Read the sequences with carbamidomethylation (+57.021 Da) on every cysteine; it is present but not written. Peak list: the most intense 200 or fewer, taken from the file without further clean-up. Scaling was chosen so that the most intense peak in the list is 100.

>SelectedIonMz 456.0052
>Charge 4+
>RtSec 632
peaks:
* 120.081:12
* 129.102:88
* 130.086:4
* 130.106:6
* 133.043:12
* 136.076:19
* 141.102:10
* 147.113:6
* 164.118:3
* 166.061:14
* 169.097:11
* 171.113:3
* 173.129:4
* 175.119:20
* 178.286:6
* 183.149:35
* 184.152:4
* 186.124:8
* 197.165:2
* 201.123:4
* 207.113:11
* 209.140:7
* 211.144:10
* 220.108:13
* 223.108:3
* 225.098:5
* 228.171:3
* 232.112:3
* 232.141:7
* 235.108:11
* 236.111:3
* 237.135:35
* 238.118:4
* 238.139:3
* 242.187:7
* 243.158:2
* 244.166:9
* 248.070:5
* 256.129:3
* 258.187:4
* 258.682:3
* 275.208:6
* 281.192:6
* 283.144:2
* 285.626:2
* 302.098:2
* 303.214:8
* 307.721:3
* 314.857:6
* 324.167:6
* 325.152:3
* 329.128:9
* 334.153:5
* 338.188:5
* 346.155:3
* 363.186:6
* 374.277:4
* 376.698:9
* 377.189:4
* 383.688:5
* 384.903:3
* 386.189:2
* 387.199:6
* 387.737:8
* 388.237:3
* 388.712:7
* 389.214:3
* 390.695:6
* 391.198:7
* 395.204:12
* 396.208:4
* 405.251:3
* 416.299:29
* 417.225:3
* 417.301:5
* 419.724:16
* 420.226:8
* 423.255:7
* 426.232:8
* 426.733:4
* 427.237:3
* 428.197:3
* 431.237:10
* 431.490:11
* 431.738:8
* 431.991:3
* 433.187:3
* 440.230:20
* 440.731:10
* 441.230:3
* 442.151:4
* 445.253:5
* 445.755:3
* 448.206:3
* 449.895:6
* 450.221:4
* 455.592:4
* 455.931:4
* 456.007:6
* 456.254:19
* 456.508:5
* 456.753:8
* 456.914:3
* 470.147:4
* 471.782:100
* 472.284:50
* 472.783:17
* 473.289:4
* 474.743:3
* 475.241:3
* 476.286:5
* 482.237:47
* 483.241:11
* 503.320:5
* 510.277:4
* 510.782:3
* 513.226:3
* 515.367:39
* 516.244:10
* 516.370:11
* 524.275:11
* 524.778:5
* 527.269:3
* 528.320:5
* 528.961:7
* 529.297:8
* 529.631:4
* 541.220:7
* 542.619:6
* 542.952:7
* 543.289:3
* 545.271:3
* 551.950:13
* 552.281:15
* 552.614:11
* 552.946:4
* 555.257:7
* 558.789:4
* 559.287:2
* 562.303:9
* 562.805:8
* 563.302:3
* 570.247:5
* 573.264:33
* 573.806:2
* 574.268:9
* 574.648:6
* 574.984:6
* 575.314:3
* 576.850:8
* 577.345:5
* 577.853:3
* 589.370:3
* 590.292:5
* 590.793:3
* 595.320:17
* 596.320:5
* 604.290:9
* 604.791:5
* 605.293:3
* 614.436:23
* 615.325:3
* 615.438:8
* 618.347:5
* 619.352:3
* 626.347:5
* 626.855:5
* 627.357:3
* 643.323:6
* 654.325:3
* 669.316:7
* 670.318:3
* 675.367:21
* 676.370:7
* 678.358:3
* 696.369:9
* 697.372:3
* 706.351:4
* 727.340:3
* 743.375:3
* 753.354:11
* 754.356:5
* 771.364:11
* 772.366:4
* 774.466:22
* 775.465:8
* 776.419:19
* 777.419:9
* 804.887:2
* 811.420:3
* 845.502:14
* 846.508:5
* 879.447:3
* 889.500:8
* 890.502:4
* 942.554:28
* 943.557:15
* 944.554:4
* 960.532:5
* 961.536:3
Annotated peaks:
175.119 y1 +R
303.214 y2 +K
416.299 y3 +L
515.367 y4 +V
258.187 y4^2
614.436 y5 +V
307.721 y5^2
774.466 y6 +C
387.737 y6^2
845.502 y7 +A
423.255 y7^2
942.554 y8 +P
471.782 y8^2
314.857 y8^3
528.320 y9^2 +I
576.850 y10^2 +P
384.903 y10^3
528.961 y14^3
574.648 y15^3 +H
431.237 y15^4
237.135 b2 +VH
324.167 b3 +S
541.220 b5 +CG
669.316 b6 +K
383.688 b7^2 +P
256.129 b7^3
879.447 b8 +I
440.230 b8^2
524.275 b10^2 +PA
604.290 b11^2 +C
209.140 a2
513.226 a5
456.007 parent^4
329.128 int PAC
346.155 int CGK
428.197 int PACV
433.187 int SCGK
442.151 int HSCG
527.269 int PACVV
133.043 C(cam) immonium
238.139 b2 iso1
388.237 y6^2 iso1
417.301 y3 iso1
431.490 y15^4 iso1
431.738 y15^4 iso2
431.991 y15^4 iso3
440.731 b8^2 iso1
441.230 b8^2 iso2
472.284 y8^2 iso1
472.783 y8^2 iso2
473.289 y8^2 iso3
516.370 y4 iso1
524.778 b10^2 iso1
529.297 y14^3 iso1
529.631 y14^3 iso2
574.984 y15^3 iso1
575.314 y15^3 iso2
604.791 b11^2 iso1
605.293 b11^2 iso2
615.438 y5 iso1
670.318 b6 iso1
775.465 y6 iso1
846.508 y7 iso1
943.557 y8 iso1
944.554 y8 iso2
Sequence: VHSCGKPIPACVVLKR
Certainty: confident, 99%
Modified residues: only the fixed ones; Molecular formula: C79H137N25O20S2; Monoisotopic mass: 1819.9913 Da; Error: +0.2 ppm; Explained intensity: 42%
Apparently also in the isolation window: LKYALTGDEVKK, 3+, precursor 455.60. Ions: y1 147.113, b2 242.187, y2 275.208, y3 374.277, b3 405.251, b4 476.286, y4 503.320, b5 589.370, y5 618.347, y6 675.367, y7 776.419, y8 889.500, y9 960.532

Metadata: The origin of the sample is Mus musculus. Sample conditions: material: chromatoid body from testis; genotype: control (Smg6 floxed, Ngn3-Cre negative); extract: DDX4 immunoprecipitation (chromatoid body isolation). Proteins were digested with trypsin. Acquired on LTQ Orbitrap Elite with HCD.